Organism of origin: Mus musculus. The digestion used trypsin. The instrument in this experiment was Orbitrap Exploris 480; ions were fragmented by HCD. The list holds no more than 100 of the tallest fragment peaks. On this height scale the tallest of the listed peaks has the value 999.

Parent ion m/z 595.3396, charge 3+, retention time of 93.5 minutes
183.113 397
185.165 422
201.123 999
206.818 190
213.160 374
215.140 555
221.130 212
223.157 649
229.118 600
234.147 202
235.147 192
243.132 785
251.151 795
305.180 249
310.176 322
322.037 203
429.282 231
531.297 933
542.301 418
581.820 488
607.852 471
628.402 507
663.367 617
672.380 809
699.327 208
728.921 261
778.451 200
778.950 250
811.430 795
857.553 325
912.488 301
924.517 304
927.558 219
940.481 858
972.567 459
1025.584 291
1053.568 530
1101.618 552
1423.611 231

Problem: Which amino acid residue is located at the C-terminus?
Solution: Lysine, K.

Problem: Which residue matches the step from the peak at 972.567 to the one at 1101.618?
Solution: A gap of 129.051 fits glutamate (E), residue mass 129.043.

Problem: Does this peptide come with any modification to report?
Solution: No, none to report.

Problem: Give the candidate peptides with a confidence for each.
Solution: EVVIEIEDTKPLLASK
Conf.: high

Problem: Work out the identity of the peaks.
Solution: 201.123 a2, 672.380 y12²⁺, 243.132 internal-IE, 663.367 y12-H2O²⁺, 229.118 b2, 215.140 internal-IE-CO, 1101.618 y10, 628.402 y6, 607.852 y11²⁺, 972.567 y9, 185.165 internal-VI-CO, 542.301 y10-H2O²⁺, 213.160 internal-VI, 857.553 y8, 310.176 b3-H2O, 728.921 y13²⁺, 778.950 y14²⁺+i, 305.180 y3, 429.282 y8²⁺, 234.147 y2, 778.451 y14²⁺

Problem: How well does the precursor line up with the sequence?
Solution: The calculated m/z equals 595.3399; accordingly, the error equals -0.5 ppm.